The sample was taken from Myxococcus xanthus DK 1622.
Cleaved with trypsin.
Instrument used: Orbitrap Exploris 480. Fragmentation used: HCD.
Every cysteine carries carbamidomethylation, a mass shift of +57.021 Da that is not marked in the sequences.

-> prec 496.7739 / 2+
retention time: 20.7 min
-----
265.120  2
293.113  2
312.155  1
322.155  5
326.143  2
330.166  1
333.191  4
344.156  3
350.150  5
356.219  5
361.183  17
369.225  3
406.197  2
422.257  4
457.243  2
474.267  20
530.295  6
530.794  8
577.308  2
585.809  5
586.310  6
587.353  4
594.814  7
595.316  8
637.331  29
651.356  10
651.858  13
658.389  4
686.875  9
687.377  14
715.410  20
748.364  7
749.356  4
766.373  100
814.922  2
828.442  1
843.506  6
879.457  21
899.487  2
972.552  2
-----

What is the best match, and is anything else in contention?
IIEYLGER
Chance of being right: 99%

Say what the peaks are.
EY-CO internal 265.120 | EY internal 293.113 | y3-NH3 344.156 | b3 356.219 | y3 361.183 | IEY internal 406.197 | y4-NH3 457.243 | y4 474.267 | y5 637.331 | y6-H2O 748.364 | y6 766.373 | y7 879.457
Further peaks fit a co-eluting peptide: LALESEKGAILEGR, charge 3, m/z 495.95; its peaks: y5 587.353 | y6 658.389 | y7 715.410 | b8 828.442 | y8 843.506 | b9 899.487 | y9 972.552